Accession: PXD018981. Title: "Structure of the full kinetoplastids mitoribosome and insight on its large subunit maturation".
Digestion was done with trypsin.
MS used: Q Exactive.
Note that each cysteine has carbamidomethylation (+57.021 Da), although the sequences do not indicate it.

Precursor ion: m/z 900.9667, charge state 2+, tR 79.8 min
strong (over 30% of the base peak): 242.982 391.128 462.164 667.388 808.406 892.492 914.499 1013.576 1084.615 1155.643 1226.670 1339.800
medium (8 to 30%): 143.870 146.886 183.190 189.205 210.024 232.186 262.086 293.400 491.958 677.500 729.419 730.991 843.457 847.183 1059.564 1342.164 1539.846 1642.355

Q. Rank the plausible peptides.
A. {"TCEALAAAVANPKEVTR": "99%"}

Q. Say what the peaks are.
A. {"b2": 262.086, "b3": 391.128, "b4": 462.164, "y6": 729.419, "y7": 843.457, "y8": 914.499, "y9": 1013.576, "y10": 1084.615, "y11": 1155.643, "y12": 1226.670, "y15": 1539.846}

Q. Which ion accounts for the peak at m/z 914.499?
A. Peak at m/z 914.499, assigned y8: the last 8 residues (ANPKEVTR), charge 1+.

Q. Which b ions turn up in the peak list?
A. b2, b3 and b4.

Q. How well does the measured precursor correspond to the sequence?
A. The error is -0.6 ppm, given a calculated m/z of 900.9673.